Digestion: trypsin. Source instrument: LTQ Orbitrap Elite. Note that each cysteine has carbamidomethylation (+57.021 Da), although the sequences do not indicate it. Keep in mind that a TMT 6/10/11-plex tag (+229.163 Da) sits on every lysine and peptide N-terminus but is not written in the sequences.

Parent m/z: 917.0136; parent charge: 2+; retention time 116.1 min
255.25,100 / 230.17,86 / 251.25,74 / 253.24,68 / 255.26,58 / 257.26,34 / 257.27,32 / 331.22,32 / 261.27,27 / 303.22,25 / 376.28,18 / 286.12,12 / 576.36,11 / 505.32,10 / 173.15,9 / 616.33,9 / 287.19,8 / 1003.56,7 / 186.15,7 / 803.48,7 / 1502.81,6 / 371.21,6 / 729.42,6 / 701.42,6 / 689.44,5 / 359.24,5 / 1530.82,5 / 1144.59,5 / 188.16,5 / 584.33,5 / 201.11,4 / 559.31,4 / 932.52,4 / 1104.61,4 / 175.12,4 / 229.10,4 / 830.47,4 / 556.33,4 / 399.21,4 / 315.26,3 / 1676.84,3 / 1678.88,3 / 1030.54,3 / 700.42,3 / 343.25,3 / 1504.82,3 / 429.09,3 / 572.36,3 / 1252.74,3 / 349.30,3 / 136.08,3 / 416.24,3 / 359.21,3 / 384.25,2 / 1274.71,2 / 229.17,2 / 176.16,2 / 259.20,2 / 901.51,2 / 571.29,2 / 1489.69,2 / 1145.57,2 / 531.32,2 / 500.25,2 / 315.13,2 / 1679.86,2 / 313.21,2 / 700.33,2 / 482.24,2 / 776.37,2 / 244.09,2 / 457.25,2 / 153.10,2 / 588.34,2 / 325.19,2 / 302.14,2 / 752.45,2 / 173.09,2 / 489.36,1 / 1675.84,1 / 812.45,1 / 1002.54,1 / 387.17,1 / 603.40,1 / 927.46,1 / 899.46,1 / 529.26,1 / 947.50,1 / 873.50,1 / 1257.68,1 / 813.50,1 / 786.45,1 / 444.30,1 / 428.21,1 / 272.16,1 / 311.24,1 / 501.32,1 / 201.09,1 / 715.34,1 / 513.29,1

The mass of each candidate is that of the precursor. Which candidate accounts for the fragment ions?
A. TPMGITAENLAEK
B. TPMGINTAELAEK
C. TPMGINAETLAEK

TPMGITAENLAEK, option A. Number of matched b and y ions: 19 for A, 13 for B and 13 for C.

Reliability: 0.99
Fragment annotation: 230.17 is cleaved tag, 272.16 is internal-GIT, 286.12 is internal-PMG, 302.14 is internal-TAE, 303.22 is a(1), 315.13 is internal-AEN, 331.22 is b(1), 376.28 is y(1), 399.21 is internal-PMGI, 428.21 is internal-AENL, 500.25 is internal-PMGIT, 505.32 is y(2), 531.32 is a(3), 559.31 is b(3), 571.29 is internal-PMGITA, 576.36 is y(3), 588.34 is a(4), 616.33 is b(4), 689.44 is y(4), 701.42 is a(5), 729.42 is b(5), 786.45 is y(5)-NH3, 803.48 is y(5), 812.45 is b(6)-H2O, 830.47 is b(6), 873.50 is a(7), 901.51 is b(7), 932.52 is y(6), 1003.56 is y(7), 1030.54 is b(8), 1104.61 is y(8), 1144.59 is b(9), 1257.68 is b(10), 1274.71 is y(10), 1502.81 is y(12)